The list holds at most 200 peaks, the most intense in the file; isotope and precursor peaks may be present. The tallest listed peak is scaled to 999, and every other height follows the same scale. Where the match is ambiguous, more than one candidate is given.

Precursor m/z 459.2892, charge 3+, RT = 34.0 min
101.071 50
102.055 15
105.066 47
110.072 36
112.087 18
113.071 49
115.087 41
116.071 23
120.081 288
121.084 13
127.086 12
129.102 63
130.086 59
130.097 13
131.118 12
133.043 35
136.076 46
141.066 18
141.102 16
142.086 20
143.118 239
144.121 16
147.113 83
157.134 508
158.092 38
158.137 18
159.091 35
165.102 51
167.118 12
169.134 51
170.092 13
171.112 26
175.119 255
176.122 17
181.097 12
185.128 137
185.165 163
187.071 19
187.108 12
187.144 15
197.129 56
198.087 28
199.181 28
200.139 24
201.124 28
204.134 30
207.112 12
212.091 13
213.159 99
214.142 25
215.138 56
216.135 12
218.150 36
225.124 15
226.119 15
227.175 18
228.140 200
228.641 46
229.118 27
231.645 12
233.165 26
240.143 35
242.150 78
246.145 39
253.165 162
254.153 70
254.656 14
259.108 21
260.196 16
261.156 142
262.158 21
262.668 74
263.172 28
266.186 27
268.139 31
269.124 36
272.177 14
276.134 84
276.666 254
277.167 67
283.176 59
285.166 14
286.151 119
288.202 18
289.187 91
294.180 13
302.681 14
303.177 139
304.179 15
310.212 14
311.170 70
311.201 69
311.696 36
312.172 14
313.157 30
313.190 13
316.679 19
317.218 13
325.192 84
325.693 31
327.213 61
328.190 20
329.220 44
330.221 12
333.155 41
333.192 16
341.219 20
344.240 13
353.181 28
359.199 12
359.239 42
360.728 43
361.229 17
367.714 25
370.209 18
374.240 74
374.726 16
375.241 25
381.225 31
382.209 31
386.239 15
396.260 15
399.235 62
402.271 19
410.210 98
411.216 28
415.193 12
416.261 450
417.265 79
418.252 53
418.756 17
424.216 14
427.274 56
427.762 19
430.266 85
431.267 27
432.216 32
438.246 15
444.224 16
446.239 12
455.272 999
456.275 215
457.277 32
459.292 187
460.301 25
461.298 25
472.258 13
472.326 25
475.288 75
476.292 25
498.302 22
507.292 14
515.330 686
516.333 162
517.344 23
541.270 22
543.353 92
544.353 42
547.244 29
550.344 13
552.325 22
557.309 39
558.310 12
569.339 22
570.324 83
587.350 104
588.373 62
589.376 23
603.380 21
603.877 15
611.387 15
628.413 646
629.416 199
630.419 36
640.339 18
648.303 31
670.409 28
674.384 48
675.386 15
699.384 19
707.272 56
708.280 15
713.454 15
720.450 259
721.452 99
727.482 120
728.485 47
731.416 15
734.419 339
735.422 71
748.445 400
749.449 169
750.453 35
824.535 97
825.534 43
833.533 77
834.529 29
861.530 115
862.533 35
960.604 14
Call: (cam)-LRQPPVIVLQR
Match probability: 85%
PTMs: carbamidomethylation on the N-terminus
Chemical formula: C62H110N20O15
Intensity explained: 58%
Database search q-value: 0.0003
Source protein: Serine protease HTRA1 (Htra1, Q9R118)
Residues: 142-152
Organism: Mus musculus
Precursor neutral mass: 1374.846 Da
Stretches of unproven order: none
Peak assignments:
101.07 immonium Q
112.09 immonium R-NH3
143.12 a1
144.12 a1 M+1
158.09 y1-NH3
169.13 internal PV-CO
171.11 b1
175.12 y1
176.12 y1 M+1
185.17 internal VI-CO
197.13 internal PV
213.16 internal VI
226.12 internal QP
228.14 b3^2+
228.64 b3^2+ M+1
242.15 internal LQ
276.67 b4^2+
277.17 b4^2+ M+1
285.17 y2-H2O
286.15 y2-NH3
294.18 internal PPV
303.18 y2
304.18 y2 M+1
310.21 internal PVI
316.68 b5-NH3^2+
325.19 b5^2+
325.69 b5^2+ M+1
327.21 b2
341.22 internal VLQ
374.73 b6^2+
399.24 y3-NH3
416.26 y3
417.27 y3 M+1
427.27 a3
438.25 b3-NH3
455.27 b3
456.28 b3 M+1
457.28 b3 M+2
459.29 p^3+
461.30 y8^2+
498.30 y4-NH3
515.33 y4
516.33 y4 M+1
552.33 b4
603.38 y10^2+
603.88 y10^2+ M+1
611.39 y5-NH3
628.41 y5
629.42 y5 M+1
630.42 y5 M+2
720.45 a6
721.45 a6 M+1
727.48 y6
728.49 y6 M+1
731.42 b6-NH3
748.45 b6
749.45 b6 M+1
750.45 b6 M+2
824.54 y7
825.53 y7 M+1
833.53 a7
834.53 a7 M+1
861.53 b7
862.53 b7 M+1
960.60 b8

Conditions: The study covers Homo sapiens and Mus musculus. Sample details: strain: 4T1 (breast cancer cell line); material: exosomes from cell culture supernatant; extract: sequential ultracentrifugation, tryptic digest. The digesting enzyme was trypsin. Tandem mass spectra were obtained by HCD.